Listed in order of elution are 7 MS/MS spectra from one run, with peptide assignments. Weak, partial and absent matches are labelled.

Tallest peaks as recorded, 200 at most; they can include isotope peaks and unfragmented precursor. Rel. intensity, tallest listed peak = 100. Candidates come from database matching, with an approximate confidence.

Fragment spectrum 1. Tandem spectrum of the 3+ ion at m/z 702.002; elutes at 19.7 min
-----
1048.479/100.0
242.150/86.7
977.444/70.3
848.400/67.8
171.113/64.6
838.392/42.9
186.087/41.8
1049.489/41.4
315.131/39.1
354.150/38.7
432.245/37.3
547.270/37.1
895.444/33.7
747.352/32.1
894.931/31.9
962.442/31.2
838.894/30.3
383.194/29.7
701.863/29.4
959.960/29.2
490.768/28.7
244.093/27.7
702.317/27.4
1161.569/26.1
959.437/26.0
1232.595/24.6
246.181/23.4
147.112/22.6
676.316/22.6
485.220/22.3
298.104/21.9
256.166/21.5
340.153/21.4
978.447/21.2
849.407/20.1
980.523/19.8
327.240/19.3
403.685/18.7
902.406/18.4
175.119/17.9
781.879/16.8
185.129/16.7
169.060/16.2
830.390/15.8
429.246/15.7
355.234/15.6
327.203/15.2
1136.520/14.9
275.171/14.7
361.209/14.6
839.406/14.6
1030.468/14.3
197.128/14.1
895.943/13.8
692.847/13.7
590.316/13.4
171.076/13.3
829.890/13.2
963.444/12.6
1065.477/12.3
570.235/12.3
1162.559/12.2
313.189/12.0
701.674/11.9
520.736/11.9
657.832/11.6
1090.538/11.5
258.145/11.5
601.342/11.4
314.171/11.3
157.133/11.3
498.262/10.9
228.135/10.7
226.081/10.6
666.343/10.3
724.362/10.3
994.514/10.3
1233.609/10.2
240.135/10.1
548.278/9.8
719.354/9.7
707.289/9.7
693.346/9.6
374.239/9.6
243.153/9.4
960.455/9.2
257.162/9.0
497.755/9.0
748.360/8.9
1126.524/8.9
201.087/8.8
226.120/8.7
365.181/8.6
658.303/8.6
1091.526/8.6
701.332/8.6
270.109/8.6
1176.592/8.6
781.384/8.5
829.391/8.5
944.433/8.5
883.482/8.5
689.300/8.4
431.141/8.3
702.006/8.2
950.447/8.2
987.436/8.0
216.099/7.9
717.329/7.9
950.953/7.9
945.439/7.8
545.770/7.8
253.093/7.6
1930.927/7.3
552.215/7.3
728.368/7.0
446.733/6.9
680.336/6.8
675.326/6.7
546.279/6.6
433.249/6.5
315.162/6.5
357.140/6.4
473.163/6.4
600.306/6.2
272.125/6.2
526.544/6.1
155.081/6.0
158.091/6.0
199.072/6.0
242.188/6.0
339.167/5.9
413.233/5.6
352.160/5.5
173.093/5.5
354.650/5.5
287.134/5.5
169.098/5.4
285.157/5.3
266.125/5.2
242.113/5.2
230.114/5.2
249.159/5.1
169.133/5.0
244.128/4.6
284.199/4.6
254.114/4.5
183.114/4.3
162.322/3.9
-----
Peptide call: ANELNDDQLKDQESEVQK picked at isotope +1
Match probability: 0.99
Other contenders: none close
Formula: C85H139N25O37
Assigned peaks: 147.112 = y1; 158.091 = a2; 169.060 = b2-NH3; 186.087 = b2; 257.162 = y2-H2O; 258.145 = y2-NH3; 275.171 = y2; 287.134 = a3; 298.104 = b3-NH3; 315.131 = b3; 374.239 = y3; 473.163 = int(NDDQ); 545.770 = y9 2+; 590.316 = y5; 657.832 = y11-NH3 2+; 666.343 = y11 2+; 719.354 = y6; 830.390 = y7-NH3; 838.392 = y14 2+; 838.894 = y14 2+ iso1; 894.931 = y15 2+; 944.433 = y8-H2O; 945.439 = y8-H2O iso1; 950.447 = y16-H2O 2+; 950.953 = y16-H2O 2+ iso1; 962.442 = y8; 963.444 = y8 iso1; 1090.538 = y9

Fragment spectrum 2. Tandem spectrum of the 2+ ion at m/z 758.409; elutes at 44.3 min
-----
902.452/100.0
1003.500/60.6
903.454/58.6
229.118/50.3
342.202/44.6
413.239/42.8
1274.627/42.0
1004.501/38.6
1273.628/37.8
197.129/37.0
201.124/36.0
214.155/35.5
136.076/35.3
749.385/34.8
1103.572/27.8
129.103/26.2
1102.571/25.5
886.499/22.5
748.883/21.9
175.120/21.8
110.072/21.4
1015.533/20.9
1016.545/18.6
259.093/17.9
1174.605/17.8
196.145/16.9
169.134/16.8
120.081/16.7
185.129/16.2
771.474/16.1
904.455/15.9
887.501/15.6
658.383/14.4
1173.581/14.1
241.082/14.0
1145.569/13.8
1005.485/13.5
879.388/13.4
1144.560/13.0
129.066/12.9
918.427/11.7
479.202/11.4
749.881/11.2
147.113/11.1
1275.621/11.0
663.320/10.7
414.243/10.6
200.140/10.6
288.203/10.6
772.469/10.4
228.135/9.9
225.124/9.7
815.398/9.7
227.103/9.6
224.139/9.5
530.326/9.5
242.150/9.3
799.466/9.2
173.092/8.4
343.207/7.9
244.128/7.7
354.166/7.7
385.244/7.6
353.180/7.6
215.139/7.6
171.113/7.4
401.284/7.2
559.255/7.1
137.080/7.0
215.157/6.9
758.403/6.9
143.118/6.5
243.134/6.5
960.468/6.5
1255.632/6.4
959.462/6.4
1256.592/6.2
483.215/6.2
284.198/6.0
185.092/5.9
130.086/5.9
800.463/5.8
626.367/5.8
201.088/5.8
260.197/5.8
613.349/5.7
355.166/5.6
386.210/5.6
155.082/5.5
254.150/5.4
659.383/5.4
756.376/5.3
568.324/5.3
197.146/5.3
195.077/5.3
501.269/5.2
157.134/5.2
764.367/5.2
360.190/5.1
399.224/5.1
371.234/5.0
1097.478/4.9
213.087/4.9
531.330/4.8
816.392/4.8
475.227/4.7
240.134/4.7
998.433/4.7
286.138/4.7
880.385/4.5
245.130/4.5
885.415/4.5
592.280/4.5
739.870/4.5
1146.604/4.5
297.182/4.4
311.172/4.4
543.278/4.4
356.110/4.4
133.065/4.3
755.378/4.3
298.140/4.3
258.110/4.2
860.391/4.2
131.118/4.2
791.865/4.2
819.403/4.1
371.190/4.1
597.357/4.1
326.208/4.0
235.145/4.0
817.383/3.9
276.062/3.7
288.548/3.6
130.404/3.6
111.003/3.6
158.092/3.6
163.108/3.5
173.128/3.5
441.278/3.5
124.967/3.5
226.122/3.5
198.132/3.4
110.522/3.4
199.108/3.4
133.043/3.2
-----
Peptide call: DLLAVTPAAALGSC[Carbamidomethyl]R picked at isotope +1
Match probability: 0.99
Other contenders: none close
Formula: C64H111N19O21S
Assigned peaks: 133.043 = Imm-C(cam); 158.092 = y1-NH3; 175.120 = y1; 201.124 = a2; 229.118 = b2; 240.134 = int(PAA); 242.150 = int(ALG); 284.198 = int(LAV); 311.172 = int(PAAA); 342.202 = b3; 343.207 = b3 iso1; 385.244 = a4; 413.239 = b4; 414.243 = b4 iso1; 479.202 = y4; 543.278 = y11-NH3 2+; 592.280 = y5; 613.349 = b6; 663.320 = y6; 748.883 = prec-H2O 2+; 749.385 = prec-NH3 2+; 749.881 = prec-NH3 2+ iso1; 885.415 = y9-NH3; 902.452 = y9; 903.454 = y9 iso1; 904.455 = y9 iso2; 1003.500 = y10; 1004.501 = y10 iso1; 1102.571 = y11; 1103.572 = y11 iso1; 1173.581 = y12

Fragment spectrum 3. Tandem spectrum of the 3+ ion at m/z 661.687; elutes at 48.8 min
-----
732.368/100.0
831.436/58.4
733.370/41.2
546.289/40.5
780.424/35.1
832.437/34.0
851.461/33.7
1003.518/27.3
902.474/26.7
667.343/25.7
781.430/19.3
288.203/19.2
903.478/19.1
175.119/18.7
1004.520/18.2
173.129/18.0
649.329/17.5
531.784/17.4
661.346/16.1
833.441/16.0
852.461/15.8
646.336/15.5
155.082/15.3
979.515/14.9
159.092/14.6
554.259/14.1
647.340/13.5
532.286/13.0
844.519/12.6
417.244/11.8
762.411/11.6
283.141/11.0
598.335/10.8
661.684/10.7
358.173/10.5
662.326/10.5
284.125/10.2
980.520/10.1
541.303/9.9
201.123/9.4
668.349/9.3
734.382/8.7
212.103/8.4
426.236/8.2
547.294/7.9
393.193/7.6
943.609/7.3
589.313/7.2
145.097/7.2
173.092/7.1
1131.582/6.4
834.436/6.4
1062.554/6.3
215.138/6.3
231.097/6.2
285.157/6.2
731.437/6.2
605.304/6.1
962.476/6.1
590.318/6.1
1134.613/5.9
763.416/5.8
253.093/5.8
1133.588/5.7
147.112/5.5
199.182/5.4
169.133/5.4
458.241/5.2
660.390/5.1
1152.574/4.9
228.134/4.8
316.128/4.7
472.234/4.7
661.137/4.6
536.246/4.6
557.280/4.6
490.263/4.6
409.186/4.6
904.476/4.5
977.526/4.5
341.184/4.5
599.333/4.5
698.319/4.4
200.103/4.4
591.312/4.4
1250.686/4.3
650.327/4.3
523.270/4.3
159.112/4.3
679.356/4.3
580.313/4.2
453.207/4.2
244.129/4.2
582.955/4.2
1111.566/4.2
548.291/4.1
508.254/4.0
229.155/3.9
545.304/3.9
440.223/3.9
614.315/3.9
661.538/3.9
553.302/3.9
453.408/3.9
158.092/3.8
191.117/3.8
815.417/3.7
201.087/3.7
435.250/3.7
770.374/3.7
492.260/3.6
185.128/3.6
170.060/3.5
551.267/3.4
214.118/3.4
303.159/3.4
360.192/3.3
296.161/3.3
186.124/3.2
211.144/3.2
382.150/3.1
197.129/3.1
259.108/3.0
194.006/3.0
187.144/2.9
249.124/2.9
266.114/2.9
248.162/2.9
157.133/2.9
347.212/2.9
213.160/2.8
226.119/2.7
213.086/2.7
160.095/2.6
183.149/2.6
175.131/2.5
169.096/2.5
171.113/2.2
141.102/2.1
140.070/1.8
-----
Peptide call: TVDHTLLAQTAVWEEIR picked at isotope +1
Match probability: 0.99
Other contenders: none close
Formula: C88H140N24O28
Assigned peaks: 145.097 = int(TA-CO); 155.082 = int(TA-H2O); 157.133 = int(LA-CO); 158.092 = y1-NH3; 159.092 = Imm-W; 160.095 = Imm-W iso1; 171.113 = int(AV); 173.092 = int(TA); 173.129 = a2; 175.119 = y1; 185.128 = int(LA); 187.144 = int(TL-CO); 197.129 = int(TL-H2O); 200.103 = int(AQ); 201.123 = b2; 215.138 = int(TL); 253.093 = int(DH); 288.203 = y2; 316.128 = int(WE); 358.173 = y5-NH3 2+; 417.244 = y3; 426.236 = b8 2+; 453.207 = b4; 458.241 = int(TAVW); 490.263 = b9 2+; 531.784 = b10-H2O 2+; 532.286 = b10-H2O 2+ iso1; 536.246 = b5-H2O; 546.289 = y4; 547.294 = y4 iso1; 554.259 = b5; 649.329 = b6-H2O; 650.327 = b6-H2O iso1; 661.346 = prec 3+; 661.684 = prec 3+ iso1; 667.343 = b6; 668.349 = b6 iso1; 732.368 = y5; 733.370 = y5 iso1; 762.411 = b7-H2O; 763.416 = b7-H2O iso1; 780.424 = b7; 781.430 = b7 iso1; 831.436 = y6; 832.437 = y6 iso1; 833.441 = y6 iso2; 851.461 = b8; 852.461 = b8 iso1; 902.474 = y7; 903.478 = y7 iso1; 904.476 = y7 iso2; 979.515 = b9; 980.520 = b9 iso1; 1003.518 = y8; 1004.520 = y8 iso1; 1062.554 = b10-H2O; 1131.582 = y9; 1133.588 = b11-H2O; 1250.686 = b12

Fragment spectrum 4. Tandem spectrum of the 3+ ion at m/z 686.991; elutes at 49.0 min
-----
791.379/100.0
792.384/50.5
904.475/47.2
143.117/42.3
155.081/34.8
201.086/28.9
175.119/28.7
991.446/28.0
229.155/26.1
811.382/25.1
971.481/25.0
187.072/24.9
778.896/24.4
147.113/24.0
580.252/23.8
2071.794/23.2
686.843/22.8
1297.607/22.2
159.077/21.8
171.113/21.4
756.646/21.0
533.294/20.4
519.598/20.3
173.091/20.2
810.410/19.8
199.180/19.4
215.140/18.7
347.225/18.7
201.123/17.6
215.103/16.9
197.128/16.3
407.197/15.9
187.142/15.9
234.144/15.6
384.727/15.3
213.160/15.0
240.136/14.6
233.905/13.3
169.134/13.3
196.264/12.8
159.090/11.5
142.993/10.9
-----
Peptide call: AEIGEYVDNYIEEGELSK picked at isotope +1
Match probability: 0.90
Other contenders: none close
Formula: C90H136N20O35
Assigned peaks: 147.113 = y1; 173.091 = a2; 201.086 = b2; 234.144 = y2; 347.225 = y3; 533.294 = y5; 791.379 = y7; 792.384 = y7 iso1; 904.475 = y8; 991.446 = b9

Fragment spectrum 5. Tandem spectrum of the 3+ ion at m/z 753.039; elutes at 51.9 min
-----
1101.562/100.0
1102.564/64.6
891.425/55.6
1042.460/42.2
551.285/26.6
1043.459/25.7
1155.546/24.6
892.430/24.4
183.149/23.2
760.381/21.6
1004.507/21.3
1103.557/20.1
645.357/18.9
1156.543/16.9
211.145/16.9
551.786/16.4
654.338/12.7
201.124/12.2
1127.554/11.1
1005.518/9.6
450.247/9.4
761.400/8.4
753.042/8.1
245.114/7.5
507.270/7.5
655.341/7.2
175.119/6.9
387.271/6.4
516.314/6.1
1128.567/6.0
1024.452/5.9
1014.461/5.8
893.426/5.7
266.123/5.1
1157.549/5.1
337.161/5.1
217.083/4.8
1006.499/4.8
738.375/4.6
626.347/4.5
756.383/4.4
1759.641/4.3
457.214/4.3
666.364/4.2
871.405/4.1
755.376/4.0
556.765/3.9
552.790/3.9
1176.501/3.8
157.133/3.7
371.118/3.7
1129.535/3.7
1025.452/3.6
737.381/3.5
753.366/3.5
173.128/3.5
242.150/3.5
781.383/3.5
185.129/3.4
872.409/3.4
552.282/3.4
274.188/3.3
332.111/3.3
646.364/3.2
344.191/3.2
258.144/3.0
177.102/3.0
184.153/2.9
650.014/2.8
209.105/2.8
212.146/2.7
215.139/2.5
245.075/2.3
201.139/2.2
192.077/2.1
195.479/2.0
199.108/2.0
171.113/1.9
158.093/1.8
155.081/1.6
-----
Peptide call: AHGALGFTDDGLPLMDEEIVR picked at isotope +1
Match probability: 0.99
Other contenders: none close
Formula: C98H154N26O33S
Assigned peaks: 157.133 = int(AL-CO); 158.093 = y1-NH3; 171.113 = int(LG); 175.119 = y1; 183.149 = int(LP-CO); 184.153 = int(LP-CO) iso1; 185.129 = int(AL); 209.105 = b2; 211.145 = int(LP); 212.146 = int(LP) iso1; 217.083 = int(TD); 242.150 = int(GAL); 245.075 = int(DE); 266.123 = b3; 274.188 = y2; 332.111 = int(TDD); 337.161 = b4; 387.271 = y3; 450.247 = b5; 457.214 = int(PLMD); 507.270 = b6; 516.314 = y4; 551.285 = y9 2+; 551.786 = y9 2+ iso1; 645.357 = y5; 646.364 = y5 iso1; 654.338 = b7; 655.341 = b7 iso1; 737.381 = b8-H2O; 755.376 = b8; 756.383 = b8 iso1; 760.381 = y6; 891.425 = y7; 892.430 = y7 iso1; 893.426 = y7 iso2; 1004.507 = y8; 1005.518 = y8 iso1; 1014.461 = a11; 1024.452 = b11-H2O; 1025.452 = b11-H2O iso1; 1042.460 = b11; 1043.459 = b11 iso1; 1101.562 = y9; 1102.564 = y9 iso1; 1127.554 = a12; 1128.567 = a12 iso1; 1155.546 = b12; 1156.543 = b12 iso1; 1157.549 = b12 iso2

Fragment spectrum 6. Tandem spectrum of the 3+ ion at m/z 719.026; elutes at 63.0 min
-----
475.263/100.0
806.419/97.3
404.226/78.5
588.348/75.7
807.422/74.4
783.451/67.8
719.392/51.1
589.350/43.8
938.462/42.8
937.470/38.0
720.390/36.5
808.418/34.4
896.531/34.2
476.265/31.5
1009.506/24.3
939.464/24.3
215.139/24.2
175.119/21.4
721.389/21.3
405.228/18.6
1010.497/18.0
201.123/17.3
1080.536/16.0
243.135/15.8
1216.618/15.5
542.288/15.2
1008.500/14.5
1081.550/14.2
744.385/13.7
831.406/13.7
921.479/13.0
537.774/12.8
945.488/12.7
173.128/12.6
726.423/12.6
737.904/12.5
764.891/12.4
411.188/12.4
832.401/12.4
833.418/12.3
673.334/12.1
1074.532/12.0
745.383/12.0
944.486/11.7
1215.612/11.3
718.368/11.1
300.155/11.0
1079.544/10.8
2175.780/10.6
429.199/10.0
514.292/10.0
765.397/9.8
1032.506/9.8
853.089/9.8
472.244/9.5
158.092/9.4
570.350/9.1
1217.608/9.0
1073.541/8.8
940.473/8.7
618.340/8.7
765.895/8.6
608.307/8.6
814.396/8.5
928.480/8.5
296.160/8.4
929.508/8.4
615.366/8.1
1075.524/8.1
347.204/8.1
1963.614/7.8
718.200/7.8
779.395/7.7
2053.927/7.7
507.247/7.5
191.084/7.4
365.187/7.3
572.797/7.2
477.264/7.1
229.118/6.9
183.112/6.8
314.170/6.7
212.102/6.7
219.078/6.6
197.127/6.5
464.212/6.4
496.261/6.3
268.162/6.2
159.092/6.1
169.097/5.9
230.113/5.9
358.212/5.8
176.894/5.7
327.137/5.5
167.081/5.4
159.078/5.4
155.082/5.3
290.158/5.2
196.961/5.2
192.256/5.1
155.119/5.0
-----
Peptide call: MKDLNAASIEAAMSMIAGTAR picked at isotope +3
Match probability: 0.99
Other contenders: none close
Formula: C88H154N26O30S3
Assigned peaks: 158.092 = y1-NH3; 159.078 = int(AS); 173.128 = int(SI-CO); 175.119 = y1; 183.112 = int(SI-H2O); 191.084 = int(MS-CO); 201.123 = int(SI); 212.102 = int(AAS-H2O); 215.139 = int(IE-CO); 219.078 = int(MS); 229.118 = int(DL); 230.113 = int(AAS); 243.135 = int(IE); 296.160 = int(IEA-H2O); 314.170 = int(IEA); 347.204 = y3; 404.226 = y4; 405.228 = y4 iso1; 475.263 = y5; 476.265 = y5 iso1; 572.797 = b11 2+; 588.348 = y6; 589.350 = y6 iso1; 608.307 = b12 2+; 673.334 = b6; 744.385 = b7; 745.383 = b7 iso1; 806.419 = y8; 807.422 = y8 iso1; 831.406 = b8; 937.470 = y9; 938.462 = y19-NH3 2+; 944.486 = b9; 945.488 = b9 iso1; 1008.500 = y10; 1009.506 = y10 iso1; 1073.541 = b10; 1079.544 = y11; 1215.612 = b12; 1216.618 = b12 iso1

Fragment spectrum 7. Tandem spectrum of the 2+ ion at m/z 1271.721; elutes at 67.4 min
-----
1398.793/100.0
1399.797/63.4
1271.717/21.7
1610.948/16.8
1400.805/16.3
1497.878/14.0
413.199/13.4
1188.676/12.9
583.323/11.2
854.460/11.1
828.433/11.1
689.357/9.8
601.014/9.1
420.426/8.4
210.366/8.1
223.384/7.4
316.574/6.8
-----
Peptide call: ELPTVDYILVPIGGGGLATGVSTLAK picked at isotope +1
Match probability: 0.60
Other contenders: none close
Assigned peaks: 1188.676 = y14; 1398.793 = y16; 1399.797 = y16 iso1; 1400.805 = y16 iso2; 1497.878 = y17; 1610.948 = y18

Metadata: Organisms in this study: Anaerostipes caccae and Pseudoramibacter alactolyticus. Protein cleavage by trypsin. Mass spectrometer Q Exactive, fragmentation HCD.